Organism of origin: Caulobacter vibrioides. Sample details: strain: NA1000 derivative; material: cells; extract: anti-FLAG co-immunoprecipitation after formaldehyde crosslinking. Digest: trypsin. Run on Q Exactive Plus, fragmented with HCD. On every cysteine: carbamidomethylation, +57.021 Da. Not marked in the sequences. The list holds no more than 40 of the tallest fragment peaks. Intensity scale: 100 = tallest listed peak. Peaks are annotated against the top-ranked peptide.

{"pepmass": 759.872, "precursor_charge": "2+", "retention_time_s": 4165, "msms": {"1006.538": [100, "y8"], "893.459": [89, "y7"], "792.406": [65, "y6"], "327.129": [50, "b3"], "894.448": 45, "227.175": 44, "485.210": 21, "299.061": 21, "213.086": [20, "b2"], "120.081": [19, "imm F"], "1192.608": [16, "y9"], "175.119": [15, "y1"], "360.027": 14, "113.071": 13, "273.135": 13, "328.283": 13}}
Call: DPNWITPLFMER, firm, 99%
Modified residues: none | Explained intensity: 67% | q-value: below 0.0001 | Order not shown by the fragments: D1-P2, P7-E11